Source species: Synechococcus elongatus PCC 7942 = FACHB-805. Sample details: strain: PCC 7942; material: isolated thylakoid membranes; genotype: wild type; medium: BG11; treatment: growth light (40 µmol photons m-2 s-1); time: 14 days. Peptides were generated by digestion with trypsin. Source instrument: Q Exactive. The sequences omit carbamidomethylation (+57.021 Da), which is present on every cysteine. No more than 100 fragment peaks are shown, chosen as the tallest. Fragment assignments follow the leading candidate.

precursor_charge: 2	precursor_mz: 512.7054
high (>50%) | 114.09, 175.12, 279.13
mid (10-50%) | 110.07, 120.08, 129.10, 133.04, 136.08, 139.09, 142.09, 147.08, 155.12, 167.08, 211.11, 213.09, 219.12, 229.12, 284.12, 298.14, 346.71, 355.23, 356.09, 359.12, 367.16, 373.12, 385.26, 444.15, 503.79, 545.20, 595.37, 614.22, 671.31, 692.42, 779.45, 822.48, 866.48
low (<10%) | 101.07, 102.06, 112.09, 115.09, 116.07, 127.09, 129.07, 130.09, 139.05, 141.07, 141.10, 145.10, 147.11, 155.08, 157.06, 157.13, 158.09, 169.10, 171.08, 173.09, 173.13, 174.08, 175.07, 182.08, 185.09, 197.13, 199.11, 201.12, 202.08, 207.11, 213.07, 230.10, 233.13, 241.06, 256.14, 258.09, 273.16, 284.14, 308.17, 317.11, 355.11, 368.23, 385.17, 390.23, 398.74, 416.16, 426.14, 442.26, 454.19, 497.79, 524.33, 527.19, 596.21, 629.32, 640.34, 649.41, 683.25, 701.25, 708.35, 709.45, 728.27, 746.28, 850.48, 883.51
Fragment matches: 133.04 (a1), 136.08 (imm(Y)), 182.08 (y1), 230.10 (a2), 258.09 (b2), 279.13 (y2), 284.12 (PDA internal), 355.11 (b3-H2O), 373.12 (b3), 385.17 (PDAT internal), 416.16 (a4), 426.14 (b4-H2O), 444.15 (b4), 527.19 (b5-H2O), 545.20 (b5), 614.22 (b6-H2O), 728.27 (b7-H2O), 746.28 (b7)
Proposed peptide: CPDATSNPY, near certain
Mods: only the fixed ones
Chemical formula: C42H61N11O17S
Explained intensity: 24%
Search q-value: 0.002
Termini: one end was not made by the enzyme